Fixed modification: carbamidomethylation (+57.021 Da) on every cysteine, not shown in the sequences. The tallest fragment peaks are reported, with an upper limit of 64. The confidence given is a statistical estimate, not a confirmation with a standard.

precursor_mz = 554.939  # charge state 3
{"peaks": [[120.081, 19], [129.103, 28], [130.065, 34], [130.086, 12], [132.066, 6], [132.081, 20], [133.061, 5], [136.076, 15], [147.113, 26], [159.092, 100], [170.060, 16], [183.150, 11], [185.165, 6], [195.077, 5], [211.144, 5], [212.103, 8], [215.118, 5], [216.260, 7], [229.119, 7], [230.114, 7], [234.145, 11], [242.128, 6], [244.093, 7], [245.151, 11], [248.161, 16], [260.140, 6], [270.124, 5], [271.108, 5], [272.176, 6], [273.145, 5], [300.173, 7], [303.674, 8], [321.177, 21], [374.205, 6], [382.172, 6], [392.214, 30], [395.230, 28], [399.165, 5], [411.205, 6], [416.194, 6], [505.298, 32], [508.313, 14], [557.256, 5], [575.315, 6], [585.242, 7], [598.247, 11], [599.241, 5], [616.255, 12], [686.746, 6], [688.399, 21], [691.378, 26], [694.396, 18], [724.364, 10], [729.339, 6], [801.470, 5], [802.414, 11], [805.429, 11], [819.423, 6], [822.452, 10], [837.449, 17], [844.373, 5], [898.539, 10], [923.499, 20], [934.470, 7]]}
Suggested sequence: NPSTSELDQWLASSK (0.99)
Theoretical neutral mass: 1661.7897 Da
From protein: N-acetylglucosamine-6-phosphate deacetylase (nagA, A0AAX1K083)
Species: Streptococcus mutans
Neutral mass: 1661.795 Da
Peak annotations: 129.103 (y(1)-H2O), 130.086 (y(1)-NH3), 147.113 (y(1)), 159.092 (imm(W)), 195.077 (b(2)-NH3), 212.103 (b(2)), 229.119 (int LD), 234.145 (y(2)), 244.093 (int DQ), 272.176 (int WL-CO), 300.173 (int WL), 321.177 (y(3)), 374.205 (y(4)-H2O), 382.172 (b(4)-H2O), 392.214 (y(4)), 505.298 (y(5)), 598.247 (b(6)-H2O), 616.255 (b(6)), 691.378 (y(6)), 729.339 (b(7)), 802.414 (y(7)-NH3), 844.373 (b(8)), 934.470 (y(8))
Looks chimeric with: WTQWIFTK, 2+, precursor 555.29. Ions: 248.161 (y(2)), 395.230 (y(3)), 416.194 (b(3)), 508.313 (y(4)), 694.396 (y(5)), 822.452 (y(6)), 923.499 (y(7))

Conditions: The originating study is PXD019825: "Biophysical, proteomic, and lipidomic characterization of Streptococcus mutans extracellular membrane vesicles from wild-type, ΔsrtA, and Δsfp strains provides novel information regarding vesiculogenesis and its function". Derived from Streptococcus mutans serotype C. Sample conditions: material: cytoplasmic membrane; medium: Terleckyj defined medium; genotype: wild type. Protein cleavage by trypsin. Mass spectrometer: Q Exactive HF.